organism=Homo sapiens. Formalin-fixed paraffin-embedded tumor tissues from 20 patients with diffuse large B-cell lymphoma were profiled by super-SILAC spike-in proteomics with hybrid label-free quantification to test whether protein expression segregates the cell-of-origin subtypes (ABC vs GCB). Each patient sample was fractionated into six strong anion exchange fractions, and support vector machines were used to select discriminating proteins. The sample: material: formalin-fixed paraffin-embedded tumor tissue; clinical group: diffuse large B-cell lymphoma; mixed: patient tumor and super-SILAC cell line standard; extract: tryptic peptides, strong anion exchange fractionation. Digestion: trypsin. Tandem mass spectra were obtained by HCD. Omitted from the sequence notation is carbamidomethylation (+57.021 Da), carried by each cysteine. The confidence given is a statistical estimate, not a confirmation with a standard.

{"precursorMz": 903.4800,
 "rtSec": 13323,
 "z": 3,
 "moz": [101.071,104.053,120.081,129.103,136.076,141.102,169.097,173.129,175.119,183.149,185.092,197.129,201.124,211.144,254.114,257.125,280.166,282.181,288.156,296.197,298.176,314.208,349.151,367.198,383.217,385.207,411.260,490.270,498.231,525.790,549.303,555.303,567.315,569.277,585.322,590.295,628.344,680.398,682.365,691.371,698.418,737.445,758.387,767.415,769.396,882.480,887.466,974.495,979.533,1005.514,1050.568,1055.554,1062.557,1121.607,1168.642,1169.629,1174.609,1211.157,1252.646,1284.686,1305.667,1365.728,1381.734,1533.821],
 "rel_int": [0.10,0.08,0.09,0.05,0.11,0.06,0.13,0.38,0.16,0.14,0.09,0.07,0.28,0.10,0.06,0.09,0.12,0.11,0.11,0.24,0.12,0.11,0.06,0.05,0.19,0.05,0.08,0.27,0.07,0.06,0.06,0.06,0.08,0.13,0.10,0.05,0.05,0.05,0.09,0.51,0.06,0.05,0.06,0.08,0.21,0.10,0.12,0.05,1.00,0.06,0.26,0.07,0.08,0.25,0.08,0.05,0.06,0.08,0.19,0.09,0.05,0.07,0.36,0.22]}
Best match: SLSPSLLGYQQPALMAAPLSLADAHR selected as M+1 (90%)
Modifications: none | Theoretical neutral mass: 2706.4163 Da | Source protein: Nuclear factor of activated T-cells, cytoplasmic 2 (NFATC2, Q13469) | Taxon: Homo sapiens | Observed mass: 2707.418 Da (M+1 peak)
Marked peaks: y1 (175.119), y3 (383.217), y5 (569.277), y6 (682.365), y7 (769.396), y8 (882.480), y9 (979.533), y9²⁺ (490.270), y10 (1050.568), y10²⁺ (525.790), y11 (1121.607), y12 (1252.646), y13 (1365.728), y15 (1533.821), y15²⁺ (767.415), y19²⁺ (1005.514), b2 (201.124), b3 (288.156), b4 (385.207), b6 (585.322), b11 (1174.609), b4-H2O (367.198), b6-H2O (567.315), b7-H2O (680.398), a2 (173.129), int(PA-CO) (141.102), int(PA) (169.097), int(PL-CO) (183.149), int(SP) (185.092), int(PL) (211.144), int(QQ) (257.125), int(LSP-H2O) (280.166), int(PAL) (282.181), int(SLL-H2O) (296.197), int(LSP) (298.176), int(SLL) (314.208), int(GYQ) (349.151), int(PSLL) (411.260), imm Q (101.071), imm M (104.053), imm Y (136.076)